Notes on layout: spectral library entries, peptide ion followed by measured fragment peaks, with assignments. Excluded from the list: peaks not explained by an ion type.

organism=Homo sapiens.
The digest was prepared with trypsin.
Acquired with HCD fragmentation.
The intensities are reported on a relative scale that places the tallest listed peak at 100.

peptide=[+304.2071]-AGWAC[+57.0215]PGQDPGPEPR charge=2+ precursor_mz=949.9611
175.12	8	y1
272.17	29	y2
305.22	4	whole tag
376.25	6	b1
381.18	5	int(PGPE)
433.28	7	b2
591.36	9	a3
619.35	7	b3
635.31	8	y6-17
652.34	100	y6
690.40	10	b4
850.42	9	b5
1247.58	7	b9
1248.59	9	b9 13C
ID confidence: secure, 99%

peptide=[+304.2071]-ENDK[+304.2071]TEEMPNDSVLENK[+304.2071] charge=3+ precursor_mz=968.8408
212.10	6	int(PN)
305.22	32	whole tag
327.13	18	int(PND)
406.26	4	a1
414.16	12	int(PNDS)
434.26	21	b1
451.32	46	y1
513.23	4	int(PNDSV)
548.30	7	b2
565.36	72	y2
598.84	10	b5^2+
660.36	6	y9^2+
663.33	36	b3
676.40	14	y3-18
694.41	72	y3
727.88	100	b7^2+
784.40	4	b8-18^2+
790.47	4	y4-17
792.44	5	int(K[+304.2071]TEE)
793.40	70	b8^2+
807.49	86	y4
841.93	4	b9^2+
898.95	8	b10^2+
906.56	19	y5
947.95	5	b11-17^2+
956.47	38	b11^2+
962.84	4	parent-18^3+
963.17	9	parent-17^3+
990.98	16	b12-18^2+
993.59	40	y6
999.98	28	b12^2+
1040.51	9	b13-18^2+
1049.52	14	b13^2+
1095.63	8	b4
1106.06	6	b14^2+
1108.62	14	y7
1121.60	5	y14^2+
1170.59	8	b15^2+
1196.68	5	b5
1222.67	8	y8
1301.69	7	y9-18
1302.69	10	y9-17
1319.71	52	y9
1325.73	8	b6
1450.75	11	y10
1454.76	24	b7
1557.81	5	a8
1579.80	4	y11
1585.80	21	b8
ID confidence: secure, 99%

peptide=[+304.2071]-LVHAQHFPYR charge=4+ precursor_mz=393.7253
110.07	100	immonium H
112.09	2	immonium R-17
120.08	98	immonium F
136.08	3	immonium Y
158.09	4	y1-17
175.12	24	y1
181.11	2	int(HA-28)
209.10	5	int(HA)
218.12	9	y3^2+
233.13	7	int(PY-28)
237.13	1	int(VH)
257.14	2	int(HF-28)
261.12	3	int(PY)
285.13	1	int(HF)
305.22	8	whole tag
321.16	5	y2-17
327.72	21	b3^2+
337.16	5	int(HAQ)
338.18	10	y2
360.19	2	y5^2+
363.24	12	b4^2+
390.30	7	a1
417.22	2	y3-18
418.21	7	y3-17
418.30	23	b1
427.26	13	b5^2+
435.23	53	y3
474.22	1	int(HAQH)
489.37	2	a2
495.79	2	b6^2+
517.37	24	b2
528.26	2	y8^2+
565.28	1	y4-17
582.30	11	y4
626.43	2	a3
654.43	8	b3
697.47	1	a4
719.36	5	y5
725.46	8	b4
825.52	2	a5
847.42	3	y6
853.52	11	b5
918.46	4	y7
ID confidence: secure, 99%

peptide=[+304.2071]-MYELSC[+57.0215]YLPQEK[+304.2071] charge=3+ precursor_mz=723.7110
136.08	100	immonium Y
183.11	3	int(LS-18)
198.12	7	int(PQ-28)
201.12	3	int(LS)
226.12	21	int(PQ)
248.07	3	int(SC[+57.0215])
258.11	2	int(QE)
293.11	2	int(YE)
305.22	10	whole tag
345.71	9	y3-18^2+
355.16	6	int(PQE)
394.24	2	y4-18^2+
394.73	10	y4-17^2+
403.24	25	y4^2+
436.26	17	b1
451.32	40	y1
562.35	5	y2-18
571.33	2	a2
580.36	39	y2
599.32	18	b2
690.41	3	y3-18
691.40	13	y3-17
700.37	6	a3
708.42	16	y3
728.36	93	b3
787.47	3	y4-18
805.47	87	y4
813.45	4	a4
841.44	29	b4
910.47	20	b5-18
918.56	2	y5
928.48	19	b5
1060.51	11	a6
1070.50	9	b6-18
1088.51	20	b6
1251.57	10	b7
1364.66	2	b8
ID confidence: secure, 99%